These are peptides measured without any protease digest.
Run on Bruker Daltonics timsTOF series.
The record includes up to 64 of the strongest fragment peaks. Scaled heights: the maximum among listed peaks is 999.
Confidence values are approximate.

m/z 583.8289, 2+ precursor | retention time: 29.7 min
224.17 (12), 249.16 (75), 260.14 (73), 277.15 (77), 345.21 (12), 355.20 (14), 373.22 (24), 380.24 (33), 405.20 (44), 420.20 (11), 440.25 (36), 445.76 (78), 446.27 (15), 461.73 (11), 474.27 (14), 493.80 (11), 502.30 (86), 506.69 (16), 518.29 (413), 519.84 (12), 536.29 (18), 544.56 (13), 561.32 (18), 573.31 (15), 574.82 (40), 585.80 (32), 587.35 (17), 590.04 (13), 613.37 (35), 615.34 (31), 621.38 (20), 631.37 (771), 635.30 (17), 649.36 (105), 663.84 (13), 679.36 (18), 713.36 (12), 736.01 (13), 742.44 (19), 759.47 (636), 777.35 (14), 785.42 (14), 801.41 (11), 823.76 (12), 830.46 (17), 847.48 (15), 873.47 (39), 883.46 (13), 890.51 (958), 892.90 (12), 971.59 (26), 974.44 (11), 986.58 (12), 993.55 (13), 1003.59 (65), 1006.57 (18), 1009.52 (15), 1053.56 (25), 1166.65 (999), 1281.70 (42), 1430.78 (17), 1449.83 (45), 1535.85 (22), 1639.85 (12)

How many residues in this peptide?
Peptide length = 9 residues.

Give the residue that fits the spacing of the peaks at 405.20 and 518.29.
Delta = 113.09; match: leucine or isoleucine (L/I) (residue mass 113.08).

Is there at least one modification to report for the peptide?
No modifications to list.

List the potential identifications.
YLMKILTER (prob. 99%)

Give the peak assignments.
ion	m/z
a2	249.16
b4-NH3++	260.14
b2	277.15
b6-NH3++	373.22
y6++	380.24
y3	405.20
y7++	445.76
y8++	502.30
y4	518.29
b4	536.29
precursor-H2O++	574.82
y5-H2O	613.37
a5	621.38
y5	631.37
b5	649.36
y6-NH3	742.44
y6	759.47
y7-NH3	873.47
y7	890.51
y8-NH3	986.58
y8	1003.59
precursor	1166.65

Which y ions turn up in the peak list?
y3, y4, y5, y6, y7 and y8.

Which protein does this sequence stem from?
Actin, cytoplasmic 2 (ACTG1, P63261), residues 188 to 196 (shared; other genes: 10).